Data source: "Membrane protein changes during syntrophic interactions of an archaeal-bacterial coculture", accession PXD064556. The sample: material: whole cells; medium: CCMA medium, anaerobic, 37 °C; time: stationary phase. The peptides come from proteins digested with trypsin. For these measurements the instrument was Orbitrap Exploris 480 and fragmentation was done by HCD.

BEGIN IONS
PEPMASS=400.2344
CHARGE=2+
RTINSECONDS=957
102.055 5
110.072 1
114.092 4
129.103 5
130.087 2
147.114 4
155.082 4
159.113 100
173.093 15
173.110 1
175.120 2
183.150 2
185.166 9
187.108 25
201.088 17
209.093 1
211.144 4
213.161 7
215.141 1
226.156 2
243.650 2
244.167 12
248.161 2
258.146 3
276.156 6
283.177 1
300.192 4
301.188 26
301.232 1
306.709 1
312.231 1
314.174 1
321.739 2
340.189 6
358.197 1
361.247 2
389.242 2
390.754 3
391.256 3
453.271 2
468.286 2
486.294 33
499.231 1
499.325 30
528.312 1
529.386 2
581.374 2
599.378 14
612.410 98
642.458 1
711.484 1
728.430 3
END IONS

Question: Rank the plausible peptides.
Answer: AEIPLEK
Reliability: 0.99

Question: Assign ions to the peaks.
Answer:
102.055  E immonium
129.103  y1-H2O
130.087  y1-NH3
147.114  y1
173.093  a2
201.088  b2
243.650  y4++
258.146  y2-H2O
276.156  y2
300.192  y5++
314.174  b3
340.189  int EIP
389.242  y3
453.271  int EIPL
468.286  y4-H2O
486.294  y4
581.374  y5-H2O
599.378  y5
728.430  y6
Further peaks fit a co-eluting peptide: SVIVVGPK, 2+, precursor 399.76. Ions: b2 187.108, y2 244.167, y3 301.188, y5 499.325, y6 612.410, y7 711.484